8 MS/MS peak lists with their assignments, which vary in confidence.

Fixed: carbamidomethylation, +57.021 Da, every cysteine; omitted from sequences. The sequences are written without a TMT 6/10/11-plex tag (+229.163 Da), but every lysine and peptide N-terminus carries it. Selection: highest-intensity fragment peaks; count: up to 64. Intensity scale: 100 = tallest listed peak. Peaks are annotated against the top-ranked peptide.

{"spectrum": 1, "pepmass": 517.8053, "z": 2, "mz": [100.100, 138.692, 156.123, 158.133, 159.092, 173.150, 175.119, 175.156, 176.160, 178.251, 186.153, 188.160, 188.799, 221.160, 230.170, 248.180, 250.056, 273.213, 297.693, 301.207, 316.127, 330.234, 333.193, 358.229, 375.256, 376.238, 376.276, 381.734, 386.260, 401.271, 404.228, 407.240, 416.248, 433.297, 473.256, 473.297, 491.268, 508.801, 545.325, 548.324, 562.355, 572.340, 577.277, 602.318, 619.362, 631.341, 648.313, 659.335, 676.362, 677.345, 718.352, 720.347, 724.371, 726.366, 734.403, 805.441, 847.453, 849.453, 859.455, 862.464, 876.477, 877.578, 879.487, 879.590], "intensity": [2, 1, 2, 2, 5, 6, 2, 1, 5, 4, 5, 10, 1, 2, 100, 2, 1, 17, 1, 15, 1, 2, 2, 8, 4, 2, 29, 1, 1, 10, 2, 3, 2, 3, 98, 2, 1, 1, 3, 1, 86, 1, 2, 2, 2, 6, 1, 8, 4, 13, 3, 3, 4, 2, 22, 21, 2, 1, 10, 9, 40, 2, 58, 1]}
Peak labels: -
Peptide: unidentified

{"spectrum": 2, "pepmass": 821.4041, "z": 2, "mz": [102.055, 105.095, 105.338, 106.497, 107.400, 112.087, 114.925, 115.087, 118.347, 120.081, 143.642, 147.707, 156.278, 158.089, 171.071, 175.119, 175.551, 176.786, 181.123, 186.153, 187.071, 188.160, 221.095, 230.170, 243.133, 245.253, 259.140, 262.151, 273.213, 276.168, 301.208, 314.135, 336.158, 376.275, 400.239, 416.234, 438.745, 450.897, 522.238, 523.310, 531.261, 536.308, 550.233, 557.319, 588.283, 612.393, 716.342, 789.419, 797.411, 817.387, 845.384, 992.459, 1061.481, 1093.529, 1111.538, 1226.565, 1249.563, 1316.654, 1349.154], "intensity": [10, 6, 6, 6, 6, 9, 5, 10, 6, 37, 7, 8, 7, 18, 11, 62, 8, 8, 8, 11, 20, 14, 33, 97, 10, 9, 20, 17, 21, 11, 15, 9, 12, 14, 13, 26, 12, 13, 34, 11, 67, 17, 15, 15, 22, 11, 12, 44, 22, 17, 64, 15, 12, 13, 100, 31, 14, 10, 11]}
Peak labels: -
Peptide: unassigned

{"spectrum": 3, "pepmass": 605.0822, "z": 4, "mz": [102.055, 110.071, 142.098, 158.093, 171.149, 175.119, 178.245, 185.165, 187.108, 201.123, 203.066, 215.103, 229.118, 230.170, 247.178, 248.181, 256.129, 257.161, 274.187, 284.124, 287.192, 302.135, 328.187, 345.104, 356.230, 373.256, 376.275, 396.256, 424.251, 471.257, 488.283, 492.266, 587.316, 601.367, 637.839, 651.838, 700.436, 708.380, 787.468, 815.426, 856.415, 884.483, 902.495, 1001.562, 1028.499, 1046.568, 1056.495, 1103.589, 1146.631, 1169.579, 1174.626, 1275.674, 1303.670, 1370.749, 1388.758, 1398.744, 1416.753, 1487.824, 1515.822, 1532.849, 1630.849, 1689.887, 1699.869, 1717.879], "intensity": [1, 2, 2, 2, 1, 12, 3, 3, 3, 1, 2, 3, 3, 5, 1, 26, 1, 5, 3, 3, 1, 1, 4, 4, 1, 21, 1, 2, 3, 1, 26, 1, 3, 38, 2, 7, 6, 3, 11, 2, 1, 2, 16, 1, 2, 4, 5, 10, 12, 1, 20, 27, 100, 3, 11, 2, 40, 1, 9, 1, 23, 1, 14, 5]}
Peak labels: -
Peptide: no reliable match

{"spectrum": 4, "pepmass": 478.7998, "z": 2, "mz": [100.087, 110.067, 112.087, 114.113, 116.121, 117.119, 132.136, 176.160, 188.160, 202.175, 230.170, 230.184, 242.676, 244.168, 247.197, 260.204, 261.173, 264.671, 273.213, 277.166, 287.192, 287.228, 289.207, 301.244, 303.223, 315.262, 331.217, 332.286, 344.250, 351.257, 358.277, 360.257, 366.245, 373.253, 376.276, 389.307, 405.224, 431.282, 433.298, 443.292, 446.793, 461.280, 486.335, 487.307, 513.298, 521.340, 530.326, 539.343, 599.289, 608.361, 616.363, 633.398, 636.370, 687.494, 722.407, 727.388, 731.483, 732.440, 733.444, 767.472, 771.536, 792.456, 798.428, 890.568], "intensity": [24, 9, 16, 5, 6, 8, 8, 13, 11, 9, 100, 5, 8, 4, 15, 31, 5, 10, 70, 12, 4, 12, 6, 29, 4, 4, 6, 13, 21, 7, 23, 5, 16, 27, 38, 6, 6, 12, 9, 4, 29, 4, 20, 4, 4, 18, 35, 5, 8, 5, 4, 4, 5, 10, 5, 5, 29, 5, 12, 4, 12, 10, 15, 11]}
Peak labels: -
Peptide: none found

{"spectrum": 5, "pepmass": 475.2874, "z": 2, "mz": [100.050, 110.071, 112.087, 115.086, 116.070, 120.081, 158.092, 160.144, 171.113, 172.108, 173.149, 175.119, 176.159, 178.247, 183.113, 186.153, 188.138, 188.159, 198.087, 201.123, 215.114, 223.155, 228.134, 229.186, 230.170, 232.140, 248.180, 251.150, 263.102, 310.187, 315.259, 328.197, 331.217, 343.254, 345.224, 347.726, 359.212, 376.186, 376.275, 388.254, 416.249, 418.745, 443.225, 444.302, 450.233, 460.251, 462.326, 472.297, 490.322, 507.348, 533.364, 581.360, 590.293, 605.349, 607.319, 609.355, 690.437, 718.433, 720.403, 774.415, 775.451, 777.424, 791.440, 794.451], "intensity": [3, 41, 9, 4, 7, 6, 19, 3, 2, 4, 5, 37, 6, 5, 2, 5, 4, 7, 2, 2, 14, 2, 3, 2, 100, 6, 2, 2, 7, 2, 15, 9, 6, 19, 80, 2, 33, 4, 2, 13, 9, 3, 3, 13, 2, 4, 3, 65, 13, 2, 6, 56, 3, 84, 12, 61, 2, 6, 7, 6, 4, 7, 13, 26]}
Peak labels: -
Peptide: unassigned

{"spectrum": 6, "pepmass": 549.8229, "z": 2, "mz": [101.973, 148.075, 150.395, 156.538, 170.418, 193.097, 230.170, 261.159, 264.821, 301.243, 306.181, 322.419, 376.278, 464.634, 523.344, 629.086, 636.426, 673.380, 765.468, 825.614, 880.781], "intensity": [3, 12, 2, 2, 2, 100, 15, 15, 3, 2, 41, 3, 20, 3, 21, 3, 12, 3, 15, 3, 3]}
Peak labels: -
Peptide: none found

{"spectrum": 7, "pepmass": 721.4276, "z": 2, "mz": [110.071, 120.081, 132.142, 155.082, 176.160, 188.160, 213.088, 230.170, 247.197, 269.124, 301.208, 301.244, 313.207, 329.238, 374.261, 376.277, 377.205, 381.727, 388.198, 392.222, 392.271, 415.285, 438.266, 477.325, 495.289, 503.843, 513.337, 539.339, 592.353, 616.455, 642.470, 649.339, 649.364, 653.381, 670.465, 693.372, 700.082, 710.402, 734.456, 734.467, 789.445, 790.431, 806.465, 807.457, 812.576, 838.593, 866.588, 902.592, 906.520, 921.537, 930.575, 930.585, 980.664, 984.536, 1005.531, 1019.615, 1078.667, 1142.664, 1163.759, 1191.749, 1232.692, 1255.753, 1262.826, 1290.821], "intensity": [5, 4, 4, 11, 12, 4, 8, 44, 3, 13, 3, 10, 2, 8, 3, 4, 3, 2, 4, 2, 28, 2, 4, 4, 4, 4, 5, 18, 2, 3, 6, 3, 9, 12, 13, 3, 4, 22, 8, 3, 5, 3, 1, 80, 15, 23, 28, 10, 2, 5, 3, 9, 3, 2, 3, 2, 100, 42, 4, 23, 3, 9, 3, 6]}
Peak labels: -
Peptide: not identified

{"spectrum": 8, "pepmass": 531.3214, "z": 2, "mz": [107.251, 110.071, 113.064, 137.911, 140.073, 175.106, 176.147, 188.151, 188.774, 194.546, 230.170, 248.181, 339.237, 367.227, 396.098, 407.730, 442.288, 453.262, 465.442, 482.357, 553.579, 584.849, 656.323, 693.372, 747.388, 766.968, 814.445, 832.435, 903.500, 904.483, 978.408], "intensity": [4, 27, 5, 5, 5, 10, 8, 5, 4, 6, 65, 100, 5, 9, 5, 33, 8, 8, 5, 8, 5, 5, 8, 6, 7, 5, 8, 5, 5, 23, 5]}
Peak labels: -
Peptide: no confident match

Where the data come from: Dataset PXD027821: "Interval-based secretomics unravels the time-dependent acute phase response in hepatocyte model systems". Material from Homo sapiens was analysed. Protease used: trypsin. The spectra were recorded on Q Exactive.